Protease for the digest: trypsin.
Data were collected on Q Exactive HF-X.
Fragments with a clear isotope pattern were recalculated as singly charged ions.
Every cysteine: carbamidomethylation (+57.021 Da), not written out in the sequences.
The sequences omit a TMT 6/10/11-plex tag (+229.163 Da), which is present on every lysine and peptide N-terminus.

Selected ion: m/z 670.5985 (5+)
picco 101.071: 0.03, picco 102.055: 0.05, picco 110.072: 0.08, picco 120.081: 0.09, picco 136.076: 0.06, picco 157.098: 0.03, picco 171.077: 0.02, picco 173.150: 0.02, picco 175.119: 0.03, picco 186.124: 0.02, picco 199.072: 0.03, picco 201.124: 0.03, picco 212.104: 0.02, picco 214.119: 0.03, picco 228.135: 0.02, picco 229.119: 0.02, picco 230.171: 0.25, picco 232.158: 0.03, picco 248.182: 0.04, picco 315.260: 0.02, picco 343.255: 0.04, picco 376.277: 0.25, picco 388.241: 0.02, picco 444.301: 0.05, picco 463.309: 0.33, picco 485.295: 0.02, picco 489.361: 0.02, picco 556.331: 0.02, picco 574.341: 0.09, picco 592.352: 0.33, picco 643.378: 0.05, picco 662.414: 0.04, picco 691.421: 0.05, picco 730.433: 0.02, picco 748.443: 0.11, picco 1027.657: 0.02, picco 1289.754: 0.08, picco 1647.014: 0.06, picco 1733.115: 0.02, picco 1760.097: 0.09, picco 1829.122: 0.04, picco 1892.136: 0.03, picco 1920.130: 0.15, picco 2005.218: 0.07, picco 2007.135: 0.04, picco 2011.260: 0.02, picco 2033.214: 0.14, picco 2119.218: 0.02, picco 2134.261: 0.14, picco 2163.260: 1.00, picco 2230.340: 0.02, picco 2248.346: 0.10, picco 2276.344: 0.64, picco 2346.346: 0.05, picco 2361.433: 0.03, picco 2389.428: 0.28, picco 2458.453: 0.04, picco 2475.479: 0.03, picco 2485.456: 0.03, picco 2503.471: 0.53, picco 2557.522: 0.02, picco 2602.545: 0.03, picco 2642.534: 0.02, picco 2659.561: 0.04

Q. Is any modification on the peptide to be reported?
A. Modifications to report: none.

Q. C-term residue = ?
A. K, that is, lysine.

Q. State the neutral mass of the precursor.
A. First m/z − 1.00728, then × 5: 3347.956 Da.

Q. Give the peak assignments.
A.
592.352  y3+
463.309  y2+
376.277  y1+
230.171  cleaved tag
1920.130  b10+
2033.214  b11+
748.443  y5+
574.341  y3-H2O+
120.081  immonium F
1760.097  b9+
1289.754  b7+
2005.218  a11+
1647.014  b8+
691.421  y4+
102.055  immonium E
444.301  b2+
343.255  b1+
2485.456  b15-NH3+
1892.136  a10+
232.158  y2++
1027.657  b5+
730.433  y5-H2O+
315.260  a1+

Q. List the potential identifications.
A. LTPEKFDKLCLELLNVGVESK
Estimated confidence: very high, 99%

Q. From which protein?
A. Eukaryotic translation initiation factor 4 gamma 2 (EIF4G2, P78344), residues 88 to 108.